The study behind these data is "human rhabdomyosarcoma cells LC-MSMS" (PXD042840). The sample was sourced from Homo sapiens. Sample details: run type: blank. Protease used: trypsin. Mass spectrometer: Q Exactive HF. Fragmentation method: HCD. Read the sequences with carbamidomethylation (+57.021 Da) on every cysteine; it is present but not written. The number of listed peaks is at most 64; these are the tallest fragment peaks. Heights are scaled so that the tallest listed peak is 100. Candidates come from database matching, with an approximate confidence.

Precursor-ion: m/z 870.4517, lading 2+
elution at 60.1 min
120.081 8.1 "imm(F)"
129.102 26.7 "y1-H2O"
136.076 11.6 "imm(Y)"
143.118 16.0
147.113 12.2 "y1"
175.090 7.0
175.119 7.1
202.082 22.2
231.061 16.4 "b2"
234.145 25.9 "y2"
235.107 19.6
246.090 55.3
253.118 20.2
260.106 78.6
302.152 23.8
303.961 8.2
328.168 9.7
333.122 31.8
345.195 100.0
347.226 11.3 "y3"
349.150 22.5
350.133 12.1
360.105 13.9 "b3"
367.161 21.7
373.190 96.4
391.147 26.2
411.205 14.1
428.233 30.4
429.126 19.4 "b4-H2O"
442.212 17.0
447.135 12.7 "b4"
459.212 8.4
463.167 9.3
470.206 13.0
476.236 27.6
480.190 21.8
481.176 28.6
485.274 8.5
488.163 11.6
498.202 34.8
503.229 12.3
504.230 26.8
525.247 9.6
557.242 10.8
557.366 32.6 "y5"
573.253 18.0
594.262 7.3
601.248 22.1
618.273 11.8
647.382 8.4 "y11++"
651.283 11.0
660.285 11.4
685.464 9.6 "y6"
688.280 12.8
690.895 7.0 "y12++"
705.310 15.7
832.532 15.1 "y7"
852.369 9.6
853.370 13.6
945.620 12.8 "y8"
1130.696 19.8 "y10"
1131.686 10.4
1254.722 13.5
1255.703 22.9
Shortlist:
* DDESYGQIFKPIISK, 0.99
Chemical formula: C79H122N18O26
Calculated mass: 1738.8778 Da
Share of listed intensity explained: 20%
Backbone bonds with an ion: 11 of 14
Source protein: Histone deacetylase 2 (HDAC2, Q92769)
Specificity: one end was not made by the enzyme
Residues the ladder does not order: G6-Q7, P11-I12